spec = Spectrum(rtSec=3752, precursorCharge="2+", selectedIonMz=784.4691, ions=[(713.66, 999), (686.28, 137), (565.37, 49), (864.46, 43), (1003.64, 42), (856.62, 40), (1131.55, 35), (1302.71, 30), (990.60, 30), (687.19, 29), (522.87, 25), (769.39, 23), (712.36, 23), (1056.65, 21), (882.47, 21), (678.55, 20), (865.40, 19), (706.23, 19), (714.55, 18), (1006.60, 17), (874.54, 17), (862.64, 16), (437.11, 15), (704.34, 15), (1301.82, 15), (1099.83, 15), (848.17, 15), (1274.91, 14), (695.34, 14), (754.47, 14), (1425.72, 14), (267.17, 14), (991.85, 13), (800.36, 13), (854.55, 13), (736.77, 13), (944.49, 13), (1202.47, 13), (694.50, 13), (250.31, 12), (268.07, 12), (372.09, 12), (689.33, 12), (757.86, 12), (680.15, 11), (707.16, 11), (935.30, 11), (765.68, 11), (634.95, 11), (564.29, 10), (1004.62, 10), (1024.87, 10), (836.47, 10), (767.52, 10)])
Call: AAPPQLQALLQAVNK(+6)
Match confidence: secure, 99%
Not ruled out: nothing close
Mods: a heavy SILAC label on K15
Molecular formula: C64[13C]6H120N20O20
Theoretical neutral mass: 1566.9189 Da
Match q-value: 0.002
Observed mass: 1566.924 Da
Fragment assignments:
  565.37 y5
  678.55 y6
  713.66 y13++
  990.60 y9
  1003.64 b10
  1004.62 b10 isotope
  1131.55 b11

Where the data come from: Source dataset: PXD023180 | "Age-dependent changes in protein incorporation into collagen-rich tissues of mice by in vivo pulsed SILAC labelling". The sample was taken from Mus musculus. Recorded for this sample: treatment: pulsed SILAC heavy lysine diet. Digestion was done with trypsin. Spectra were acquired by CID fragmentation. Fragment masses are of low resolution, good to about 0.5 m/z.